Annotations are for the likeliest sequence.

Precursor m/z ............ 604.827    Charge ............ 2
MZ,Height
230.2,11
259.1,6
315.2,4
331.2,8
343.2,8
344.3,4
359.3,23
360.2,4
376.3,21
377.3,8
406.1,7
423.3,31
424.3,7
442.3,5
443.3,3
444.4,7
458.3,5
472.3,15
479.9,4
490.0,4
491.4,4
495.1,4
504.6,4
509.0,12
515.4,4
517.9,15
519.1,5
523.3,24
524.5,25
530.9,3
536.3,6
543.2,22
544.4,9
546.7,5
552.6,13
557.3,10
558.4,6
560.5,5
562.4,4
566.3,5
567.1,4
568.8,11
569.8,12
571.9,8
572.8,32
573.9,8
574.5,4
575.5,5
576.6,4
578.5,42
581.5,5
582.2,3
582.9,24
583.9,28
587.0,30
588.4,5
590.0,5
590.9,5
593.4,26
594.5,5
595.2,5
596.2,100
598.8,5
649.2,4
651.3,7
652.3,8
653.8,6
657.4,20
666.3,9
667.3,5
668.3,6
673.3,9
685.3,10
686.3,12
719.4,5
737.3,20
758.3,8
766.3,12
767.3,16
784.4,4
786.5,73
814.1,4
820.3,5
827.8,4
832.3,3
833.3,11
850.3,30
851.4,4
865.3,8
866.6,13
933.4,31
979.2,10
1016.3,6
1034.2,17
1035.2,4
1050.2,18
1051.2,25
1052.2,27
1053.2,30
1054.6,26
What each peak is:
423.3,y3 +FTR
666.3,y5 +NE
737.3,y6 +A
850.3,y7 +L
359.3,b1 +[TMT6plex]-E
472.3,b2 +L
543.2,b3 +A
657.4,b4 +N
786.5,b5 +E
933.4,b6 +F
259.1,y2-17
719.4,y6-18
331.2,a1
444.4,a2
515.4,a3
596.2,precursor-18(2+)
360.2,b1 isotope
424.3,y3 isotope
544.4,b3 isotope
667.3,y5 isotope
851.4,y7 isotope
Plausible peptides:
1) [TMT6plex]-ELANEFTR (prob. 0.99)
Elemental formula: C50[13C]4H86N13[15N]O17 | Calculated mass: 1207.6400 Da | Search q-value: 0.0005 | From protein: Receptor tyrosine-protein kinase erbB-3 (ERBB3, P21860) | Location: 960-967 | Neutral mass: 1207.639 Da

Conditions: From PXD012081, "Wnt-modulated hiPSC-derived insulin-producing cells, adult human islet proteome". The biological material was derived from Homo sapiens. Conditions of this sample: run type: fraction series; material: hiPSC-derived pancreatic endocrine cells and adult pancreatic islets (mixed in TMT pool); extract: basic pH reversed-phase peptide fraction. Proteins were digested with trypsin. The instrument was Orbitrap Fusion, and the fragmentation method was CID. Low-resolution MS/MS; allow 0.5 m/z on fragment masses.